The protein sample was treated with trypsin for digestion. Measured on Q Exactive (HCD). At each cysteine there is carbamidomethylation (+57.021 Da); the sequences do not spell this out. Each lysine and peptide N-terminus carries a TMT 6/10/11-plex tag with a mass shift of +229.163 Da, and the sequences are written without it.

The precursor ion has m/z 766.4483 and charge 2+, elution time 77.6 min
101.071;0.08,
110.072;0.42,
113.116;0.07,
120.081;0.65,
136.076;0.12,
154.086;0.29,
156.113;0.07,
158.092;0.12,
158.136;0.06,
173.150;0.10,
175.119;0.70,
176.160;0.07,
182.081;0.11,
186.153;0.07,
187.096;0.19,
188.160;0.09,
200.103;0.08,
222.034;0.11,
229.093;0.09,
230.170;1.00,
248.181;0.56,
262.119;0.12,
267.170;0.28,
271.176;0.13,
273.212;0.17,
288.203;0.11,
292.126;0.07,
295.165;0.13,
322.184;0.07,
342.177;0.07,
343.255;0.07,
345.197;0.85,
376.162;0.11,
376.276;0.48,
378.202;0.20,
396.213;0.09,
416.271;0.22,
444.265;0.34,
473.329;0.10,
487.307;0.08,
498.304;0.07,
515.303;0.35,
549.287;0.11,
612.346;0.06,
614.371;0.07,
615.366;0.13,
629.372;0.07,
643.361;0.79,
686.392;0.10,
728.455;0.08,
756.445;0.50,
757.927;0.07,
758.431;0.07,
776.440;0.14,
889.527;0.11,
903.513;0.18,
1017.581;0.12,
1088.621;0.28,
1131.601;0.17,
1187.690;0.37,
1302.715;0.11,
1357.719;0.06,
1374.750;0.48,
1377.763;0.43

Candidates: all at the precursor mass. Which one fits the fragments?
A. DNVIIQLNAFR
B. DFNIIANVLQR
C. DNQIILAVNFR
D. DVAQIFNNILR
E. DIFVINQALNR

Candidate D. b and y ions with a match: 4 for A, 5 for B, 4 for C, 15 for D and 3 for E.

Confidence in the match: probable
Identified fragments: 175.119 y1 +R; 288.203 y2 +L; 629.372 y5 +NNI; 776.440 y6 +F; 889.527 y7 +I; 1017.581 y8 +Q; 1088.621 y9 +A; 1187.690 y10 +V; 345.197 b1 +D; 444.265 b2 +V; 515.303 b3 +A; 643.361 b4 +Q; 756.445 b5 +I; 903.513 b6 +F; 1131.601 b8 +NN; 158.092 y1-NH3; 271.176 y2-NH3; 498.304 y4-NH3; 612.346 y5-NH3; 416.271 a2; 487.307 a3; 615.366 a4; 728.455 a5; 757.927 p-NH3++; 200.103 int AQ; 229.093 int NN; 262.119 int FN; 342.177 int NNI; 376.162 int FNN; 101.071 imm. Q; 120.081 imm. F; 230.170 cleaved tag; 758.431 p-NH3++ M+1